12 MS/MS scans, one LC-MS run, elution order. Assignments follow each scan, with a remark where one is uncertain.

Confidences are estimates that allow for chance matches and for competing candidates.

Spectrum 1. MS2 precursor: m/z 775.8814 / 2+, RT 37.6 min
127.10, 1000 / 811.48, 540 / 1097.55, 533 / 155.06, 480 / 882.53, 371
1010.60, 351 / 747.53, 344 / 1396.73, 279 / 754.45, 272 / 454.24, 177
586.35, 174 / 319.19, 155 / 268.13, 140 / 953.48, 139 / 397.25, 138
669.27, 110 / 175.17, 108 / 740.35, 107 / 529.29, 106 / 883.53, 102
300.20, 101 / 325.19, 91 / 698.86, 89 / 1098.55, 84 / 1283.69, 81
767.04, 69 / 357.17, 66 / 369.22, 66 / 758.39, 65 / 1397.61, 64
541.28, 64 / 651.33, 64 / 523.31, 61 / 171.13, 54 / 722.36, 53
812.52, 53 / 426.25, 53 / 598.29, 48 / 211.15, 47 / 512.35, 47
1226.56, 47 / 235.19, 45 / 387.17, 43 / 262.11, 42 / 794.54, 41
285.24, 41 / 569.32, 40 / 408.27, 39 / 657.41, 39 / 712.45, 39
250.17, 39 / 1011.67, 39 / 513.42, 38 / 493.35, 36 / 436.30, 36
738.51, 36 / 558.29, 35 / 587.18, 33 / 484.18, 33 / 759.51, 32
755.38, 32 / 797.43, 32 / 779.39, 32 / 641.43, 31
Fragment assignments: 175.17 is y1+, 882.53 is y8+, 1097.55 is y10+, 1283.69 is y12+, 1396.73 is y13+, 698.86 is y13++, 155.06 is b1+, 268.13 is b2+, 397.25 is b3+, 454.24 is b4+, 669.27 is b6+, 250.17 is b2-H2O+, 436.30 is b4-H2O+, 651.33 is b6-H2O+, 127.10 is a1+, 369.22 is a3+, 426.25 is a4+, 641.43 is a6+, 767.04 is prec-H2O++, 883.53 is y8+ 13C, 1098.55 is y10+ 13C, 1397.61 is y13+ 13C
Possible peptides:
- [Delta:H(2)C(2)]-QLEGQSDLGFAGFR (60%)
- [Delta:H(2)C(2)]-QLEGSQDLGFAGFR (30%)

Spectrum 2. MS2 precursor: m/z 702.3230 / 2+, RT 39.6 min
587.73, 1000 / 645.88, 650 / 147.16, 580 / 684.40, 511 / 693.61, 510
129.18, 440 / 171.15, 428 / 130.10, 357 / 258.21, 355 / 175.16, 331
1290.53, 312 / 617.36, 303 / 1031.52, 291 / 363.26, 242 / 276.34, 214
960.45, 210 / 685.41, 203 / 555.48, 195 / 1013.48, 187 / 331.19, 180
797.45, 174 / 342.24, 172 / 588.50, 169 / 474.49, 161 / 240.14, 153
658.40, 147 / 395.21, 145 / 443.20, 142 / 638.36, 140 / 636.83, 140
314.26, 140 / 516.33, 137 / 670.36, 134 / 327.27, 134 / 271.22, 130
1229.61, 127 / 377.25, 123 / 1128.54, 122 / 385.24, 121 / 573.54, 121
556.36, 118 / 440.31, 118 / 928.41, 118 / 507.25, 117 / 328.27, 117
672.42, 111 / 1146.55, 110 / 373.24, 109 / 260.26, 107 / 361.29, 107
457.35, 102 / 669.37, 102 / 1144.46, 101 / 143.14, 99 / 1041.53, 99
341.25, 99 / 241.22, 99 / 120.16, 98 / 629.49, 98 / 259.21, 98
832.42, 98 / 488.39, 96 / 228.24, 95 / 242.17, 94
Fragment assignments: no assignments
Possible peptides: none found

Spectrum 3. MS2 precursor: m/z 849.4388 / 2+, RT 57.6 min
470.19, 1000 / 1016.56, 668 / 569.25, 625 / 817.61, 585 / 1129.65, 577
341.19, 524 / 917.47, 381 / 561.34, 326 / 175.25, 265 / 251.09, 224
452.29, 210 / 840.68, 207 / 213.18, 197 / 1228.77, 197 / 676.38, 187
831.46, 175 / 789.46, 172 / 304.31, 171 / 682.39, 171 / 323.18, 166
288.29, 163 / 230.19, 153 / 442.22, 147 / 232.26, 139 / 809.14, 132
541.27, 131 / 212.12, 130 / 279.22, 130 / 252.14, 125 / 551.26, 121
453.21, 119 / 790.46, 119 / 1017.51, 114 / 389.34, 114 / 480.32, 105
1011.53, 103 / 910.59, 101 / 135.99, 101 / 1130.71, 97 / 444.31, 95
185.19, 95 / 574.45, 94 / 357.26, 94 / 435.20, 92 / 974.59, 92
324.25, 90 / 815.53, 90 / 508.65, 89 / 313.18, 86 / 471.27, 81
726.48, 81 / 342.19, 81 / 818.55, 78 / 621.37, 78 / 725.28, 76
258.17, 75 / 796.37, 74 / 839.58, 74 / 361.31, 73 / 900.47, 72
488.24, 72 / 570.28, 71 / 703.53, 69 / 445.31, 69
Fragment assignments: 175.25 is y1+, 304.31 is y2+, 561.34 is y4+, 676.38 is y5+, 789.46 is y6+, 917.47 is y7+, 1016.56 is y8+, 1129.65 is y9+, 1228.77 is y10+, 213.18 is b2+, 341.19 is b3+, 470.19 is b4+, 569.25 is b5+, 682.39 is b6+, 900.47 is y7-NH3+, 323.18 is b3-H2O+, 452.29 is b4-H2O+, 551.26 is b5-H2O+, 185.19 is a2+, 313.18 is a3+, 442.22 is a4+, 541.27 is a5+, 840.68 is prec-H2O++, 471.27 is b4+ 13C, 570.28 is b5+ 13C, 1017.51 is y8+ 13C, 1130.71 is y9+ 13C
Possible peptides:
- [Delta:H(2)C(2)]-EGQEVIVQIDKEER (85%)
Theoretical neutral mass: 1696.8632 Da; Cleavages seen: 11 of 13

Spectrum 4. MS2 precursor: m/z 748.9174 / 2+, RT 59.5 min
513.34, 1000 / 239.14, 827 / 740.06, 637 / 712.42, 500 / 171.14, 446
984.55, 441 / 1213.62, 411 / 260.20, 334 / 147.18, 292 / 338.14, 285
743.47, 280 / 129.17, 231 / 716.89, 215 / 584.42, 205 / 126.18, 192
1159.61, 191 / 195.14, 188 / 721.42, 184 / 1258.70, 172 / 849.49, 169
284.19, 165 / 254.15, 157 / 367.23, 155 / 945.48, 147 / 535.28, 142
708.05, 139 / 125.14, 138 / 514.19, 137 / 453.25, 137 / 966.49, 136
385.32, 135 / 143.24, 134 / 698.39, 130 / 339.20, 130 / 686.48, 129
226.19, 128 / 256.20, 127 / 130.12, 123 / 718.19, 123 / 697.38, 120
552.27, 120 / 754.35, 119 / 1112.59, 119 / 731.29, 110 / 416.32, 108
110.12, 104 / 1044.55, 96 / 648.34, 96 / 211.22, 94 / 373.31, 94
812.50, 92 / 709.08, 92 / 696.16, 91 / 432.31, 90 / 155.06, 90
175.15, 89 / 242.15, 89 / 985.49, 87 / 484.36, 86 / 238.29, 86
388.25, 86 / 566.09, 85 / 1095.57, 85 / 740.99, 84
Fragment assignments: 147.18 is y1+, 260.20 is y2+, 416.32 is y4+, 584.42 is y6+, 697.38 is y7+, 812.50 is y8+, 984.55 is y10+, 1112.59 is y11+, 1213.62 is y12+, 171.14 is b1+, 284.19 is b2+, 385.32 is b3+, 129.17 is y1-H2O+, 242.15 is y2-H2O+, 1095.57 is y11-NH3+, 367.23 is b3-H2O+, 552.27 is b5-H2O+, 966.49 is b9-H2O+, 256.20 is a2+, 513.34 is y5+ or b4+, 740.06 is prec-H2O++, 985.49 is y10+ 13C
Possible peptides:
- [Acetyl]-KITQGDDLAPGVLK (75%)
- K[Acetyl]ITQGDDLAPGVLK (10%)

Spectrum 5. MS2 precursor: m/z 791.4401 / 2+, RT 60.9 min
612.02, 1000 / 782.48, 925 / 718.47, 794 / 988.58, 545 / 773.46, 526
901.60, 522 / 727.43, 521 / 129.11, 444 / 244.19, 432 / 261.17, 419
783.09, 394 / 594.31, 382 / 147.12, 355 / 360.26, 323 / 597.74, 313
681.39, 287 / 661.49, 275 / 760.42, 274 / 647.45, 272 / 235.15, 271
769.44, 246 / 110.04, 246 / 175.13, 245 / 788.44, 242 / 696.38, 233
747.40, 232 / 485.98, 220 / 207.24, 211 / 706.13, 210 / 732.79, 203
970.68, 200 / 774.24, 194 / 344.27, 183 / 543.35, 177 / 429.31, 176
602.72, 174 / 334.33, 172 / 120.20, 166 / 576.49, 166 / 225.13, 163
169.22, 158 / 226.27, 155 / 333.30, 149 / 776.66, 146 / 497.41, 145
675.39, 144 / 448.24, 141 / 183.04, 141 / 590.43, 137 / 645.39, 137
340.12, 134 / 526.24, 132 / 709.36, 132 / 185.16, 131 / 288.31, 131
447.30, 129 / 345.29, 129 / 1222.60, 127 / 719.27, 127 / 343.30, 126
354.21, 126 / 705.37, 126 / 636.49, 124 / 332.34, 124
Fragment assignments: no assignments
Possible peptides: no reliable match

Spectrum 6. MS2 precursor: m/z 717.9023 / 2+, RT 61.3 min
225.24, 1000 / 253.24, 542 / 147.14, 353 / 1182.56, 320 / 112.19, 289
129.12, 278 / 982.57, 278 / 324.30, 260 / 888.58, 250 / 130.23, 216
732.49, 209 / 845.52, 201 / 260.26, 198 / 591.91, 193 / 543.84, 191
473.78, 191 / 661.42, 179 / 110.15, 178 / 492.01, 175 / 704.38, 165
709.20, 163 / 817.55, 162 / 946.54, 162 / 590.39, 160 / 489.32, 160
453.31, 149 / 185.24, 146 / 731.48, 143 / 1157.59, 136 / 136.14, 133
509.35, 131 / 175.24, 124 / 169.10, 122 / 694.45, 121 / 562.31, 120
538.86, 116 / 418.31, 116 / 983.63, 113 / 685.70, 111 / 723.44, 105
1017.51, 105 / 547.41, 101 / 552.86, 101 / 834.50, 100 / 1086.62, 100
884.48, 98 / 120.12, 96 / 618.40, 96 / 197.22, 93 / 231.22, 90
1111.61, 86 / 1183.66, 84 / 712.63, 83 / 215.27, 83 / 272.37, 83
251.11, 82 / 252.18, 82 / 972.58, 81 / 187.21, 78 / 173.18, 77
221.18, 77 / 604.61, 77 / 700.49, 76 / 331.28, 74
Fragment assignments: 147.14 is y1+, 260.26 is y2+, 331.28 is y3+, 418.31 is y4+, 489.32 is y5+, 618.40 is y6+, 731.48 is y7+, 845.52 is y8+, 982.57 is y9+, 492.01 is y9++, 1111.61 is y10+, 1182.56 is y11+, 591.91 is y11++, 253.24 is b2+, 324.30 is b3+, 453.31 is b4+, 590.39 is b5+, 704.38 is b6+, 817.55 is b7+, 946.54 is b8+, 1017.51 is b9+, 129.12 is y1-H2O+, 1086.62 is b10-H2O+, 1157.59 is b11-H2O+, 112.19 is a1+, 225.24 is a2+, 562.31 is a5+, 709.20 is prec-H2O++, 110.15 is immonium H, 983.63 is y9+ 13C, 1183.66 is y11+ 13C
Possible peptides:
- [Delta:H(2)C(2)]-LLAEHNLEASAIK (75%)

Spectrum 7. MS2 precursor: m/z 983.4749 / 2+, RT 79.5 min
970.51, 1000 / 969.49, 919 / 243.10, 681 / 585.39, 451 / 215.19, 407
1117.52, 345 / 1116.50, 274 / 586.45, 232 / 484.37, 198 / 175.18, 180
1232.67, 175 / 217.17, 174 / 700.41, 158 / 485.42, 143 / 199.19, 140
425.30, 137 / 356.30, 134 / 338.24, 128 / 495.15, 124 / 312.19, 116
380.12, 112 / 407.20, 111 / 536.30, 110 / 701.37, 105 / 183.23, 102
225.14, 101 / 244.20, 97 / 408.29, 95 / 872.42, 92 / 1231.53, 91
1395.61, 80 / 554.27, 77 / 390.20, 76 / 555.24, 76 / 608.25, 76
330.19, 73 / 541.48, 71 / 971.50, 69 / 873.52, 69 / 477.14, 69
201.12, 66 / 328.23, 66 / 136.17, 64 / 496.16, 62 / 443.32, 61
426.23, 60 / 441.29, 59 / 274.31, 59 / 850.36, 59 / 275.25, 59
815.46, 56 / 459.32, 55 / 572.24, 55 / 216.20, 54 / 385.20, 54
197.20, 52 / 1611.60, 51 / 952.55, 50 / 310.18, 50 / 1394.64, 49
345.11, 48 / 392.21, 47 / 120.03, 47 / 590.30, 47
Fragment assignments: 175.18 is y1+, 274.31 is y2+, 484.37 is y4+, 585.39 is y5+, 700.41 is y6+, 815.46 is y7+, 872.42 is y8+, 969.49 is y9+, 1116.50 is y10+, 1231.53 is y11+, 1394.64 is y12+, 243.10 is b2+, 356.30 is b3+, 443.32 is b4+, 572.24 is b5+, 850.36 is b7+, 952.55 is y9-NH3+, 225.14 is b2-H2O+, 338.24 is b3-H2O+, 425.30 is b4-H2O+, 554.27 is b5-H2O+, 215.19 is a2+, 328.23 is a3+, 120.03 is immonium F, 136.17 is immonium Y, 586.45 is y5+ 13C
Possible peptides:
- ELLSQ[Deamidated]YDFPGDDTPIVR (90%)
Elemental formula: C88H132N20O31; Theoretical neutral mass: 1964.9367 Da; Cleavages seen: 14 of 16

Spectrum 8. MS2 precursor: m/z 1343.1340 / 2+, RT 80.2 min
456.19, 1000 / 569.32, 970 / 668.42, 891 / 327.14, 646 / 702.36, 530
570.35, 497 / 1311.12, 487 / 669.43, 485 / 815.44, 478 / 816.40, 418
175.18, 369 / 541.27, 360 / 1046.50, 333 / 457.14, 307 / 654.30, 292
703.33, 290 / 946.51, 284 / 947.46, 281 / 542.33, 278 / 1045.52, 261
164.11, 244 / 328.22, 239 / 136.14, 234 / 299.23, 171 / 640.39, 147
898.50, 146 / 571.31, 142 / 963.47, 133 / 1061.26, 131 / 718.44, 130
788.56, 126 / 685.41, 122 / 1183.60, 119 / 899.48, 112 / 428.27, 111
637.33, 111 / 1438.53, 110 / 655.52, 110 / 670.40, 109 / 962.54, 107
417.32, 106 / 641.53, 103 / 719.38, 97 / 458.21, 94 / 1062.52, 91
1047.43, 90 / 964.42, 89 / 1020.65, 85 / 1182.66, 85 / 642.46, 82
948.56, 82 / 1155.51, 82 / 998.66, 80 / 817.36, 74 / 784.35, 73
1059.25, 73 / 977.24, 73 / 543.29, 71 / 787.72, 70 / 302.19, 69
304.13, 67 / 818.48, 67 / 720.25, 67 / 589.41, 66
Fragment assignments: 175.18 is y1+, 304.13 is y2+, 417.32 is y3+, 718.44 is y6+, 327.14 is b2+, 456.19 is b3+, 569.32 is b4+, 668.42 is b5+, 815.44 is b6+, 946.51 is b7+, 1045.52 is b8+, 1182.66 is b9+, 299.23 is a2+, 428.27 is a3+, 541.27 is a4+, 640.39 is a5+, 457.14 is b3+ 13C, 669.43 is b5+ 13C
Possible peptides:
- YYEIVFMVHPDQSEQVPGM[Oxidation]IER picked at isotope +2 (50%)
- YYEIVFM[Oxidation]VHPDQSEQVPGMIER picked at isotope +2 (45%)

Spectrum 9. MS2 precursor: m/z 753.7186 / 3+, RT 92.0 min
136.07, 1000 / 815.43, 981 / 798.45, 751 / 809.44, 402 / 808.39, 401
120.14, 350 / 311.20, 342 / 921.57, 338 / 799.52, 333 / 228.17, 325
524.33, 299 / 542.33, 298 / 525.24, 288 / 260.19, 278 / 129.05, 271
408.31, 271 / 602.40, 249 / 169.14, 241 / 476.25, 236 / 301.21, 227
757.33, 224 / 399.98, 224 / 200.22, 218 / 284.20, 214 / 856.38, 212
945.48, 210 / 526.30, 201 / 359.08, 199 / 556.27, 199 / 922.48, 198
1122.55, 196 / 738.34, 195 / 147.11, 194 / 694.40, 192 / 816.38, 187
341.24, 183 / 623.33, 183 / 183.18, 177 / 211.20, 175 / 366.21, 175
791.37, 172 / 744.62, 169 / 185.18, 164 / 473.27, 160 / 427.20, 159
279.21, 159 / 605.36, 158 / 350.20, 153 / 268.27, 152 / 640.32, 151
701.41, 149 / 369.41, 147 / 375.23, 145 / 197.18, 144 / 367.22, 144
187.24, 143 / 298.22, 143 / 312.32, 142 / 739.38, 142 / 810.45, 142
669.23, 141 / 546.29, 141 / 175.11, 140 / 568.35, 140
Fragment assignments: 147.11 is y1+, 260.19 is y2+, 375.23 is y3+, 476.25 is y4+, 623.33 is y5+, 694.40 is y6+, 808.39 is y7+, 921.57 is y8+, 542.33 is b5+, 738.34 is b7+, 809.44 is b8+, 669.23 is b12++, 605.36 is y5-H2O+, 129.05 is y1-H2O+ or b2++, 791.37 is y7-NH3+ or b8-H2O+, 120.14 is immonium F, 136.07 is immonium Y, 922.48 is y8+ 13C
Possible peptides:
- QQAITPVAYDSYLNAFTDLK picked at isotope +1 (99%)
Elemental formula: C103H156N24O33; Theoretical neutral mass: 2257.1267 Da; Cleavages seen: 11 of 19

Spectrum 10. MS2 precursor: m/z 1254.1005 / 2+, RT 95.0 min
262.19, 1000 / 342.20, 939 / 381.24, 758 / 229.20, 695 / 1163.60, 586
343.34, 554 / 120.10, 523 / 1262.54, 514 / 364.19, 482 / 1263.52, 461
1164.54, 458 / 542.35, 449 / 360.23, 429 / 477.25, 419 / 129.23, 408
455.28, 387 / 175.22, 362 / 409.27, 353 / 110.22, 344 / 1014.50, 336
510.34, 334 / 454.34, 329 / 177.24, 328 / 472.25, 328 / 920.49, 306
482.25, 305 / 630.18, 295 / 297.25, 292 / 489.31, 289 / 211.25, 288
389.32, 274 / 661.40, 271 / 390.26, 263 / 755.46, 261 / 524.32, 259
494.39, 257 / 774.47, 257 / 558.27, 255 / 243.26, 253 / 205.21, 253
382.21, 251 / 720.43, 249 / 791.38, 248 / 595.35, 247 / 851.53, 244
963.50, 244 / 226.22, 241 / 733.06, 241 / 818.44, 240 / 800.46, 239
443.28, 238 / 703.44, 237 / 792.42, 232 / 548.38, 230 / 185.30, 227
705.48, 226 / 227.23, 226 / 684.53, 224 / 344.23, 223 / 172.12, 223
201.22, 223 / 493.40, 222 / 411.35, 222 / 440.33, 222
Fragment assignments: 472.25 is y4+, 963.50 is y8+, 1262.54 is y11+, 229.20 is b2+, 342.20 is b3+, 455.28 is b4+, 542.35 is b5+, 818.44 is b7+, 211.25 is b2-H2O+, 524.32 is b5-H2O+, 800.46 is b7-H2O+, 201.22 is a2+, 661.40 is a6+, 120.10 is immonium F, 1263.52 is y11+ 13C
Possible peptides:
- DLLISM[Oxidation]ELALEPSDDFNDEPVK picked at isotope +1 (90%)
Elemental formula: C109H172N24O41S; Theoretical neutral mass: 2505.1833 Da; Cleavages seen: 8 of 21

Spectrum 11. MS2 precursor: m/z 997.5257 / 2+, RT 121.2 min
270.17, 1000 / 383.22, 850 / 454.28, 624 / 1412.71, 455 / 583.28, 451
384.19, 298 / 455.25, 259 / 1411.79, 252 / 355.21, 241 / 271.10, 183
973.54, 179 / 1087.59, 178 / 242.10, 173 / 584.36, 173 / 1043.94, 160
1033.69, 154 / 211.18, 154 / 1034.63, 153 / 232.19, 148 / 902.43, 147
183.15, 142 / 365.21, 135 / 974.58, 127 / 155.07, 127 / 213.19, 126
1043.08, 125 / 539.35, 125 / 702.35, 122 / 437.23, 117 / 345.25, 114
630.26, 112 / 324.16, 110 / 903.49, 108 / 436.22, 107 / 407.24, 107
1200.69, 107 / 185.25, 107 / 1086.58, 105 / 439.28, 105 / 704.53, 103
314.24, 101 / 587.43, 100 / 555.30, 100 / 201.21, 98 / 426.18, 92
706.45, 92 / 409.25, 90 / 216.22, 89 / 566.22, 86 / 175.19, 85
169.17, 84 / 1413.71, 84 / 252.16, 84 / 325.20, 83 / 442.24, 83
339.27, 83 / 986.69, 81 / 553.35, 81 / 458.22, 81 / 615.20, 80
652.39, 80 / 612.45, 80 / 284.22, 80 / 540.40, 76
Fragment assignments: 175.19 is y1+, 232.19 is y2+, 345.25 is y3+, 458.22 is y4+, 587.43 is y5+, 702.35 is y6+, 902.43 is y8+, 973.54 is y9+, 1086.58 is y10+, 1411.79 is y13+, 706.45 is y13++, 270.17 is b2+, 383.22 is b3+, 454.28 is b4+, 583.28 is b5+, 252.16 is b2-H2O+, 365.21 is b3-H2O+, 436.22 is b4-H2O+, 437.23 is b4-NH3+, 566.22 is b5-NH3+, 242.10 is a2+, 355.21 is a3+, 426.18 is a4+, 555.30 is a5+, 652.39 is a6+, 384.19 is b3+ 13C, 455.25 is b4+ 13C, 584.36 is b5+ 13C, 903.49 is y8+ 13C, 974.58 is y9+ 13C
Possible peptides:
- [Delta:H(2)C(2)]-ENIAEPDILASLDELIGR (90%)
Theoretical neutral mass: 1993.0368 Da; Cleavages seen: 13 of 17

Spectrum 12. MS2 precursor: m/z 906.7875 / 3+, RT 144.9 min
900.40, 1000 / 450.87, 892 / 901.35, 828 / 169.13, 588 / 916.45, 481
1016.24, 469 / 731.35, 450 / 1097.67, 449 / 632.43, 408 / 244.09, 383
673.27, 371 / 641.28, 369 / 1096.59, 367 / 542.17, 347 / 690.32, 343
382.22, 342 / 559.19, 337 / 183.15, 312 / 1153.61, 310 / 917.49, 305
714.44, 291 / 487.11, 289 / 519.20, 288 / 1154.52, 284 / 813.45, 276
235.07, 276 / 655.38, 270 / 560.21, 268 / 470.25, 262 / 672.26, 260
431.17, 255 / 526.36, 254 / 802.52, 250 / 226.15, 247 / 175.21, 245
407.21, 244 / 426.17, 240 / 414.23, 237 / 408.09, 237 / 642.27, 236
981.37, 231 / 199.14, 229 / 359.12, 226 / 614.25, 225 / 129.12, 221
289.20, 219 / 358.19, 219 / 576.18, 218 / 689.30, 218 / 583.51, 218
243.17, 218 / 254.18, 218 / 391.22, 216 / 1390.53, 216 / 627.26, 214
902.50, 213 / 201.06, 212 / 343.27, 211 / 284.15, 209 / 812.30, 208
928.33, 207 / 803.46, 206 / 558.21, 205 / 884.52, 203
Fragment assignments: 289.20 is y3+, 519.20 is y5+, 632.43 is y6+, 731.35 is y7+, 802.52 is y8+, 916.45 is y9+, 244.09 is b2+, 358.19 is b3+, 576.18 is b5+, 689.30 is b6+, 129.12 is y1-H2O+, 201.06 is y2-NH3+, 614.25 is y6-H2O+, 714.44 is y7-NH3+, 487.11 is b4-H2O+, 558.21 is b5-H2O+, 672.26 is b6-NH3+, 559.19 is b5-NH3+ or y11++, 917.49 is y9+ 13C
Possible peptides:
- ENNFALPAVNC[Carbamidomethyl]VGTDSINAVLETAAK (90%)
Elemental formula: C116H188N32O41S; Theoretical neutral mass: 2717.3330 Da; Cleavages seen: 10 of 25

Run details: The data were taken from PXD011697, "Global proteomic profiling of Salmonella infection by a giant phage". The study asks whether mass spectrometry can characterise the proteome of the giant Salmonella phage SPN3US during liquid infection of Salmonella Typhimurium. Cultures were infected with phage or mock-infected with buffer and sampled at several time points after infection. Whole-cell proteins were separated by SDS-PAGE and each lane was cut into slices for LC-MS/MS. Sample details: organism: Salmonella enterica serovar Typhimurium; material: cells; medium: M9CA medium with glucose. Digestion of the proteins employed trypsin. The data come from Orbitrap Fusion Lumos. Fragment m/z values are accurate only to about 0.5.